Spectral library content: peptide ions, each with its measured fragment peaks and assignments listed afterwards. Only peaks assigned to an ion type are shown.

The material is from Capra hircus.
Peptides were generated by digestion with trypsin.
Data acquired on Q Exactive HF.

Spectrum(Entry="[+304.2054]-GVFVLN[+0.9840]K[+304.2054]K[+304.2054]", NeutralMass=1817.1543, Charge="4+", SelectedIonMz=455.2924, peak_list=[(247.145, 39, "int. VF"), (305.209, 121, "intact tag"), (362.231, 814, "b1"), (433.305, 393, "a2"), (442.310, 239, "y2 2+"), (451.315, 388, "y1"), (461.299, 999, "b2"), (491.314, 39, "y3-NH3 2+"), (499.824, 422, "y3 2+"), (556.365, 220, "y4 2+"), (580.372, 180, "a3"), (608.368, 780, "b3"), (679.437, 51, "y6 2+"), (707.438, 144, "b4")])
Estimated confidence: 99%

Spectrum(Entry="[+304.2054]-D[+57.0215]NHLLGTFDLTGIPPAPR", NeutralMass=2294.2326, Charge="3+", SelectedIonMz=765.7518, peak_list=[(110.071, 999, "immonium H"), (364.680, 599, "b3 2+"), (421.228, 282, "b4 2+"), (440.265, 99, "y4"), (477.261, 235, "b1"), (520.289, 259, "y5-NH3"), (537.316, 441, "y5"), (591.300, 752, "b2"), (707.425, 133, "y7"), (728.365, 207, "b3"), (921.549, 150, "y9"), (1036.565, 88, "y10"), (1341.708, 174, "y13"), (1454.827, 114, "y14")])
Estimated confidence: 90%